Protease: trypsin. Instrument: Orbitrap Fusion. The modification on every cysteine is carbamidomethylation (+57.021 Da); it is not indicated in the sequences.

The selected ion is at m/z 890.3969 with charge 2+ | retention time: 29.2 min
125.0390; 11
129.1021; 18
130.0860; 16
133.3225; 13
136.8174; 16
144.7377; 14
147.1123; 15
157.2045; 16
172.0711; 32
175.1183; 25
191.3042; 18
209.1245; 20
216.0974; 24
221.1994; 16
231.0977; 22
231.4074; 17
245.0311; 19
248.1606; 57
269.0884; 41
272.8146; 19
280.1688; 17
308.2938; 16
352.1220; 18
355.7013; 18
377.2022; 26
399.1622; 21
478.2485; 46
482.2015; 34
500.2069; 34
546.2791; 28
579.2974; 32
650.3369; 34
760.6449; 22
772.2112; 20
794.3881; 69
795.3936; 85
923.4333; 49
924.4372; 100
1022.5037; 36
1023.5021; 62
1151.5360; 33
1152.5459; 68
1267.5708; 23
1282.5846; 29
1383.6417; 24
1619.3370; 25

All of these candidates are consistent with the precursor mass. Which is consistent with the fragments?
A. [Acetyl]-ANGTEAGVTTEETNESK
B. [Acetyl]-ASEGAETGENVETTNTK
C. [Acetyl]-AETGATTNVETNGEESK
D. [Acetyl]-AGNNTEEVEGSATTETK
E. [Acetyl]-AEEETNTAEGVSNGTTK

Option: D; peptide: [Acetyl]-AGNNTEEVEGSATTETK. Tally of matched b and y ions: 1 for A, 2 for B, 1 for C, 12 for D and 2 for E.

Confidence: high, 99%
Fragment ions:
| m/z | ion |
|---|---|
| 129.1021 | y1-H2O |
| 130.0860 | y1-NH3 |
| 147.1123 | y1 |
| 216.0974 | internal GSA |
| 248.1606 | y2 |
| 377.2022 | y3 |
| 399.1622 | b4 |
| 478.2485 | y4 |
| 482.2015 | b5-H2O |
| 500.2069 | b5 |
| 579.2974 | y5 |
| 650.3369 | y6 |
| 794.3881 | y8 |
| 923.4333 | y9 |
| 1022.5037 | y10 |
| 1151.5360 | y11 |